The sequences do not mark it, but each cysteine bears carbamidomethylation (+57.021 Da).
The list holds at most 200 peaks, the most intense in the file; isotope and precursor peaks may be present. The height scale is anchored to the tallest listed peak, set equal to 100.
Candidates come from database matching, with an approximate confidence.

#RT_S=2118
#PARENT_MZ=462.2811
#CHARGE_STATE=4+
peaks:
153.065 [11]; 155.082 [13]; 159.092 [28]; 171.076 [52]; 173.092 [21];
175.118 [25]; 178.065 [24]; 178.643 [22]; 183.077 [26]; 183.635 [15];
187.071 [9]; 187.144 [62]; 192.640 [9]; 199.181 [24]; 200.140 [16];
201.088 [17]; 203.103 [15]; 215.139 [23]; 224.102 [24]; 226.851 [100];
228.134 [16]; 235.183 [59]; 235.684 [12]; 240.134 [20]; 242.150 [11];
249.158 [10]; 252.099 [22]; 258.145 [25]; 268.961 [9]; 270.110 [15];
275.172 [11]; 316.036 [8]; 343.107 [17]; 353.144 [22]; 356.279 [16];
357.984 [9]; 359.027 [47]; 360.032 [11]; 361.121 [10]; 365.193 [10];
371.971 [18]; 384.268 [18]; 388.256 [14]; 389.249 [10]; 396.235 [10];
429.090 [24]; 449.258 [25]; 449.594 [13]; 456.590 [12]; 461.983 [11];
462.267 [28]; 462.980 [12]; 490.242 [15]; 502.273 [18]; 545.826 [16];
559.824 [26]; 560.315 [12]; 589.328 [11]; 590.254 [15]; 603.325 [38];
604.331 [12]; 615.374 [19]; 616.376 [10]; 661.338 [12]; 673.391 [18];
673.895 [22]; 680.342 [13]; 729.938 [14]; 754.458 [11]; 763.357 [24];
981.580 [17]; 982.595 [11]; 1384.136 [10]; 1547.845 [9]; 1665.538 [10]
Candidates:
* RKVIEQVQHINLLQK [99%]
PTMs: none; Elemental formula: C82H144N26O22; Theoretical neutral mass: 1845.0949 Da; Precursor mass error: +0.2 ppm; Backbone bonds with an ion: 8 of 14; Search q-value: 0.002; Source protein: Fibrinogen alpha chain (FGA, A0A3Q2HTG2); Residues: 140-154; Neutral mass: 1845.095 Da; Order taken from the database: R1-V3, I4-Q6, V7-Q8, Q14-K15
Peak identities:
- y2, 275.172
- y3, 388.256
- y5, 615.374
- b3, 384.268
- b3++, 192.640
- b6, 754.458
- b8, 981.580
- b9++, 559.824
- b11++, 673.391
- b11+++, 449.258
- b12++, 729.938
- y2-NH3, 258.145
- b3-H2O++, 183.635
- a3, 356.279
- b11+++ isotope, 449.594
- y5 isotope, 616.376
- b11++ isotope, 673.895

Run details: Source organism: Equus caballus. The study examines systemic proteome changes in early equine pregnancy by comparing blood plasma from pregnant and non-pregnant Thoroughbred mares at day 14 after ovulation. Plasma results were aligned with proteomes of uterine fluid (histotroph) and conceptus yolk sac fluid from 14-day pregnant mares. Sample conditions: health: non-pregnant; time: day 14 post-ovulation. Enzyme: trypsin. Ions fragmented via HCD.